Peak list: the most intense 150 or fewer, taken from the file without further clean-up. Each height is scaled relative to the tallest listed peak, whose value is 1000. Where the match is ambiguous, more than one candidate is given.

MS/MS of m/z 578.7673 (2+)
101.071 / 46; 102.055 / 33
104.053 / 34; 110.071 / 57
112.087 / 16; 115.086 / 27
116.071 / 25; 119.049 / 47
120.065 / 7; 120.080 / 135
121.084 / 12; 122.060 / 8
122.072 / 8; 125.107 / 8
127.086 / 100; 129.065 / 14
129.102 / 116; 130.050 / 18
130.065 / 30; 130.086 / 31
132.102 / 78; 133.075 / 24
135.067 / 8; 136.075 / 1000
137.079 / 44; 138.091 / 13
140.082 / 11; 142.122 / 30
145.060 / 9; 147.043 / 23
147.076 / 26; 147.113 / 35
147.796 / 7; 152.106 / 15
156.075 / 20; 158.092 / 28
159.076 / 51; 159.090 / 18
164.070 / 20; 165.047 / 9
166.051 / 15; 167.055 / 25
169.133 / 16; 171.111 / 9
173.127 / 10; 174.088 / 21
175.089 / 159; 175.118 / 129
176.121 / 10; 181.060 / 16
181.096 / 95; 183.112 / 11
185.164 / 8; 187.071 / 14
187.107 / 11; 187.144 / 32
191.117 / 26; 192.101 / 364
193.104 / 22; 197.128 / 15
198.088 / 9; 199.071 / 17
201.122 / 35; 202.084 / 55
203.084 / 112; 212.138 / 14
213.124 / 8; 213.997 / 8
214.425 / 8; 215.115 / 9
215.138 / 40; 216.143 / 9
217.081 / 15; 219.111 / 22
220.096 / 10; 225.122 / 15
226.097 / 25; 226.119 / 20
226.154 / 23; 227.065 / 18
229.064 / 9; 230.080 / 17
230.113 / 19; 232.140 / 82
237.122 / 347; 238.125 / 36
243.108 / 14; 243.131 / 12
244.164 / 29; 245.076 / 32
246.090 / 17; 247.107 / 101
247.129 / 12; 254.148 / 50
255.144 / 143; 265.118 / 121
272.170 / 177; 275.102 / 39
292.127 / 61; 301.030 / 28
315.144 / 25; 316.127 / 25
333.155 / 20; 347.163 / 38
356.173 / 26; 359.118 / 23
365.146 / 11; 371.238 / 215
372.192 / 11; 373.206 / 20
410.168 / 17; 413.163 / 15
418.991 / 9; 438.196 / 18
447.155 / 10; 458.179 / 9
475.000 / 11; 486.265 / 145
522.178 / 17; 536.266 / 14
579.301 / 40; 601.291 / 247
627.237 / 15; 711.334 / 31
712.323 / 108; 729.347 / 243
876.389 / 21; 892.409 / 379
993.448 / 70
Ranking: {"YTYQDDVPR": "99%"}
Explained intensity: 56%
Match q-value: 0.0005
Precursor neutral mass: 1155.520 Da
Residues the ladder does not order: none
Fragment annotation: imm Y 136.075, y7 892.409, a2 237.122, y5 601.291, y6 729.347, y3 371.238, y2 272.170, y4 486.265, y2-NH3 255.144, y1 175.118, b2 265.118, y6-NH3 712.323, b2-H2O 247.107, y8 993.448, YQ internal 292.127, imm Q 101.071, imm Y isotope 137.079, a2 isotope 238.125, y6-H2O 711.334, y1-NH3 158.092, y6-H2O^2+ 356.173, QDD internal 359.118, y7-NH3^2+ 438.196, b3-H2O 410.168, YQDD internal 522.178, imm R-NH3 112.087, VP-CO internal 169.133, VP internal 197.128, y1 isotope 176.121

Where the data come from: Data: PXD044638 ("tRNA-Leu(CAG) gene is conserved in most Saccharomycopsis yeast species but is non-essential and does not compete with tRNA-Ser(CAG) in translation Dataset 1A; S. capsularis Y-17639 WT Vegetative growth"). The sample material stems from Saccharomycopsis capsularis. Sample conditions: strain: NRRL Y-17639; genotype: wild type; material: cells; medium: YPD agar; time: vegetative growth, 3 days. Protease for the digest: trypsin. The mass spectrometer used for acquisition was Q Exactive. The peak lists were processed by MaxQuant, which moves fragments of known charge to their 1+ m/z.